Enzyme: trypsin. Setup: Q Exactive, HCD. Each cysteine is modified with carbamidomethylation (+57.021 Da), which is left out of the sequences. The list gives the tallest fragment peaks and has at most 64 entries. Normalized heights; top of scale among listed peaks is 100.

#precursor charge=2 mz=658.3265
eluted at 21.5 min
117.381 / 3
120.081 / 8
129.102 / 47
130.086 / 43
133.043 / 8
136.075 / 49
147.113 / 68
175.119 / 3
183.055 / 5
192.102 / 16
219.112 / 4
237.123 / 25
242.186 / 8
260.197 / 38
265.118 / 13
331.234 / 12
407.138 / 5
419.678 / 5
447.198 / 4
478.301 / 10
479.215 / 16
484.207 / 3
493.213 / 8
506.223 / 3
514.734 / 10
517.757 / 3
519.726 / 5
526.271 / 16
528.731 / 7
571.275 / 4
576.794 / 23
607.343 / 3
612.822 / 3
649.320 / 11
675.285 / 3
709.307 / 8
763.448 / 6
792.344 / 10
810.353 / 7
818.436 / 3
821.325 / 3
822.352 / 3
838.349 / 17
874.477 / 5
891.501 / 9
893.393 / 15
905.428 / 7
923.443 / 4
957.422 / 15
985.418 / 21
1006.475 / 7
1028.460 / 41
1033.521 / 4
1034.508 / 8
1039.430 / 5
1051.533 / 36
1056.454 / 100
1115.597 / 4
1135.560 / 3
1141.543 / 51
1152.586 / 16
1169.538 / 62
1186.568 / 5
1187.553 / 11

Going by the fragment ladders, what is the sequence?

Precursor neutral mass is 1314.638 Da (m/z 658.3265, charge state 2+).

For the y series, read from the C-terminus and start from water plus a proton (19.018):
y1 147.113: +128.095 = K
y2 260.197: +113.084 = L/I
y3 331.234: +71.037 = A
y4 478.301: +147.067 = F
y5 607.343: +129.042 = E
y6 763.448: +156.105 = R
y7 891.501: +128.053 = Q
y8 1051.533: +160.032 = C(+57.02)
y9 1152.586: +101.053 = T
Subtracting the last y ion from MH+: 163.06 = Y

For the b series, read from the N-terminus and start from a proton (1.007):
b2 265.118: +264.111 = perhaps T + Y (order unknown)
b ion 709.307: +444.189 = a gap (residues unknown)
b ion 838.349: +129.042 = E
b ion 985.418: +147.069 = F
b ion 1056.454: +71.036 = A
b ion 1169.538: +113.084 = L/I
Delta (MH+ - H2O - last b): 128.10 = K

Spectrum assigned to YTCQREFALK (calc. 1314.639 Da). Telling L from I takes more than these masses.

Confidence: 99%
Identified fragments:
120.08,F immonium
129.10,y1-H2O
130.09,y1-NH3
133.04,C(cam) immonium
136.08,Y immonium
147.11,y1
219.11,int. FA
237.12,a2
242.19,y2-H2O
260.20,y2
265.12,b2
331.23,y3
407.14,b3-H2O
419.68,b6++
478.30,y4
484.21,b7-H2O++
493.21,b7++
517.76,y8-NH3++
519.73,b8-H2O++
526.27,y8++
528.73,b8++
576.79,y9++
607.34,y5
649.32,precursor-H2O++
709.31,b5
763.45,y6
810.35,a6
821.33,b6-NH3
838.35,b6
874.48,y7-NH3
891.50,y7
957.42,a7
985.42,b7
1028.46,a8
1033.52,y8-H2O
1034.51,y8-NH3
1039.43,b8-NH3
1051.53,y8
1056.45,b8
1135.56,y9-NH3
1141.54,a9
1152.59,y9
1169.54,b9